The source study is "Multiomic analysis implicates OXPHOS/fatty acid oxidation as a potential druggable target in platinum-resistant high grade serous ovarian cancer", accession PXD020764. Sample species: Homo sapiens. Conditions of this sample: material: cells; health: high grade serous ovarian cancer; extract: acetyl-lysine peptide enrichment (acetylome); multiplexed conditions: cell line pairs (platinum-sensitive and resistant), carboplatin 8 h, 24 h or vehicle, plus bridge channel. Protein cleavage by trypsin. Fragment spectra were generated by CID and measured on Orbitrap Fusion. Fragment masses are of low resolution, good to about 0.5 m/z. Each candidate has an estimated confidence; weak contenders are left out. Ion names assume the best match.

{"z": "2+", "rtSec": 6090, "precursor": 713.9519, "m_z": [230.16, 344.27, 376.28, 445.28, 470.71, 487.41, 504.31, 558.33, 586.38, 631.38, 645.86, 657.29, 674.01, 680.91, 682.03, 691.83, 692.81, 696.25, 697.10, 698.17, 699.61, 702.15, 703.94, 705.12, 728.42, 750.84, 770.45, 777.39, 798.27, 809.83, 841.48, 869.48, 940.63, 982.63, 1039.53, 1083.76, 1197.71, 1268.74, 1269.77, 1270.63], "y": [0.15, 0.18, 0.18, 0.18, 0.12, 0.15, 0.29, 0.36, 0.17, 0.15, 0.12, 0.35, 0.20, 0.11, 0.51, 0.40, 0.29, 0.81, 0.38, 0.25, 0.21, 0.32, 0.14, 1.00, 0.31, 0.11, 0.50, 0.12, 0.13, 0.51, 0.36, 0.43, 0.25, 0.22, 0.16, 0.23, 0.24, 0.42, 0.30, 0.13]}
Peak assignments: y5 487.41, y6 +V 586.38, y7 +I 699.61, y8 +A 770.45, y9 +V 869.48, y10 +L 982.63, y11 +T 1083.76, b1 +(+229.16)-N 344.27, b2 +T 445.28, b3 +L 558.33, b4 +V 657.29, b5 +A 728.42, b6 +I 841.48, b7 +V 940.63, b8 +V 1039.53, precursor-H2O 2+ 705.12
Ranking:
* (+229.16)-NTLVAIVVGVGR | firm
Error: +1.5 ppm
Backbone bonds with an ion: 8 of 11
Protein match: Peptidyl-prolyl cis-trans isomerase FKBP10 (FKBP10, Q96AY3)
Location: 86-97
Stretches of unproven order: G9-R12